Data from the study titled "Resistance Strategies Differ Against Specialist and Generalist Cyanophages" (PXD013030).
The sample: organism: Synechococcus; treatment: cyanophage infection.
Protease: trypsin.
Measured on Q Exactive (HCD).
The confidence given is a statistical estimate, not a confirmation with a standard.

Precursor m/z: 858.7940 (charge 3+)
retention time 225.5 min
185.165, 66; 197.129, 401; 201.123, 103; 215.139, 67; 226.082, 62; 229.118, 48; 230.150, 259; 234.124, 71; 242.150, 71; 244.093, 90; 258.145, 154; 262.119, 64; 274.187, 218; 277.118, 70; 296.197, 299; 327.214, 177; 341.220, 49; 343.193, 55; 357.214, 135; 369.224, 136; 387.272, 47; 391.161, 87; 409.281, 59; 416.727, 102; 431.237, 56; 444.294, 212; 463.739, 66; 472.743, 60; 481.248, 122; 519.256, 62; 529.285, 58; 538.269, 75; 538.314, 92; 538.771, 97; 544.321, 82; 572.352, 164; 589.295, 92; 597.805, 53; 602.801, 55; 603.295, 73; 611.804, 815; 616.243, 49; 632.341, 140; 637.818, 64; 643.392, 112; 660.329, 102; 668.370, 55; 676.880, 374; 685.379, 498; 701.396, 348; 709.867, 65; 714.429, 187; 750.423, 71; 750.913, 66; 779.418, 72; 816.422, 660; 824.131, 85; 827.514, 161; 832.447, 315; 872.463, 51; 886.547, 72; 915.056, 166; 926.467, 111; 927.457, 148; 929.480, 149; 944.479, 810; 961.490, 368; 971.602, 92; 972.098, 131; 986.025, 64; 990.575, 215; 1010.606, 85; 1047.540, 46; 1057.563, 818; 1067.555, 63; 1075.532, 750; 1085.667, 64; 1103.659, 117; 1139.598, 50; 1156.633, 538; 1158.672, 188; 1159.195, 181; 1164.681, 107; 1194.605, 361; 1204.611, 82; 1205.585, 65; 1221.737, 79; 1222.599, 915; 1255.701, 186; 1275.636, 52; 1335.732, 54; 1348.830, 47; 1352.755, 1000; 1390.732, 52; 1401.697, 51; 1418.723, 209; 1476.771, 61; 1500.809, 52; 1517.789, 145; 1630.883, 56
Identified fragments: 274.187 = y2 | 387.272 = y3 | 444.294 = y4 | 572.352 = y5 | 701.396 = y6 | 816.422 = y7 | 944.479 = y8 | 472.743 = y8++ | 1057.563 = y9 | 529.285 = y9++ | 1156.633 = y10 | 1255.701 = y11 | 1352.755 = y12 | 676.880 = y12++ | 327.214 = b2 | 538.314 = b4 | 685.379 = b5 | 343.193 = b5++ | 832.447 = b6 | 416.727 = b6++ | 961.490 = b7 | 481.248 = b7++ | 1075.532 = b8 | 538.269 = b8++ | 1222.599 = b9 | 611.804 = b9++ | 660.329 = b10++ | 1418.723 = b11 | 709.867 = b11++ | 1517.789 = b12 | 1630.883 = b13 | 926.467 = y8-H2O | 927.457 = y8-NH3 | 463.739 = y8-H2O++ | 1139.598 = y10-NH3 | 1335.732 = y12-NH3 | 668.370 = y12-NH3++ | 1205.585 = b9-NH3 | 602.801 = b9-H2O++ | 603.295 = b9-NH3++ | 1401.697 = b11-NH3 | 1047.540 = a8 | 1194.605 = a9 | 1390.732 = a11 | 197.129 = int. PV | 226.082 = int. EN-H2O | 234.124 = int. NF-CO | 242.150 = int. LQ | 244.093 = int. EN | 262.119 = int. NF | 277.118 = int. FE | 296.197 = int. PVV | 341.220 = int. VLQ | 391.161 = int. FEN | 409.281 = int. PVVL | 538.771 = b8++ 13C
Assignment: (+57.02)-RLPNFFENFPVVLQDEQGIVR [25%]
Observed mass: 2573.360 Da